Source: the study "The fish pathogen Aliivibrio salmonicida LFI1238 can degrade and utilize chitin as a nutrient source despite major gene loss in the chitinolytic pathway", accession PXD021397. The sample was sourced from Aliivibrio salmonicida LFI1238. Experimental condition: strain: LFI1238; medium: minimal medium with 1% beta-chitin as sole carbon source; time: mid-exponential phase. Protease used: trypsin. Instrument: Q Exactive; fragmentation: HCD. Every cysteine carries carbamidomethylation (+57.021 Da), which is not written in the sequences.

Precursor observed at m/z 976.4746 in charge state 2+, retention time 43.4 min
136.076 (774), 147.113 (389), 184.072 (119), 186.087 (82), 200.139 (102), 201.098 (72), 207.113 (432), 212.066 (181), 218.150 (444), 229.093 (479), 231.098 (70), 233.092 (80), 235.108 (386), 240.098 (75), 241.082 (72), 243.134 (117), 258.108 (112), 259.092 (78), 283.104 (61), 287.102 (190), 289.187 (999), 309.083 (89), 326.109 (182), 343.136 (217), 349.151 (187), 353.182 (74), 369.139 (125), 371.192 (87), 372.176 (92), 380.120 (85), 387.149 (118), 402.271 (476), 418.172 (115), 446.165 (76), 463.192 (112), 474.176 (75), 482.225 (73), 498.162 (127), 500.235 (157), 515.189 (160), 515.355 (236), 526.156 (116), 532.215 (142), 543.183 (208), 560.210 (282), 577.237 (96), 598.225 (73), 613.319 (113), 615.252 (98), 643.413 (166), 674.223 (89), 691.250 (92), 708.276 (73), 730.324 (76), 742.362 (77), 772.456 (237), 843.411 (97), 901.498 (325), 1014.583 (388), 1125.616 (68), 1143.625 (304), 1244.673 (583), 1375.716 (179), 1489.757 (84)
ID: YANNNMTELEEQLIAAK
Confidence in the match: 0.99
PTMs: none
Chemical formula: C83H134N22O30S
Calculated monoisotopic mass: 1950.9357 Da
Error: -0.5 ppm
Backbone bonds with an ion: 15 of 16
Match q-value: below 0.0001
Taxon: Aliivibrio salmonicida
Observed mass: 1950.935 Da
Explained peaks:
136.076 774 immonium Y
147.113 389 y1
184.072 119 none
186.087 82 internal AN
200.139 102 y2-H2O
201.098 72 internal NN-CO
207.113 432 a2
212.066 181 none
218.150 444 y2
229.093 479 internal NN
231.098 70 internal TE
233.092 80 none
235.108 386 b2
240.098 75 internal EQ-H2O
241.082 72 internal EE-H2O
243.134 117 internal EL
258.108 112 internal EQ
259.092 78 internal EE
283.104 61 none
287.102 190 none
289.187 999 y3
309.083 89 none
326.109 182 none
343.136 217 internal NNN
349.151 187 b3
353.182 74 internal EQL-H2O
369.139 125 internal EEQ-H2O
371.192 87 internal EQL
372.176 92 internal ELE
380.120 85 none
387.149 118 internal EEQ
402.271 476 y4
418.172 115 none
446.165 76 b4-NH3
463.192 112 b4
474.176 75 internal NNNM
482.225 73 none
498.162 127 none
500.235 157 internal LEEQ
515.189 160 none
515.355 236 y5
526.156 116 none
532.215 142 none
543.183 208 none
560.210 282 b5-NH3
577.237 96 b5
598.225 73 none
613.319 113 none
615.252 98 none
643.413 166 y6
674.223 89 none
691.250 92 b6-NH3
708.276 73 b6
730.324 76 none
742.362 77 none
772.456 237 y7
843.411 97 none
901.498 325 y8
1014.583 388 y9
1125.616 68 y10-H2O
1143.625 304 y10
1244.673 583 y11
1375.716 179 y12
1489.757 84 y13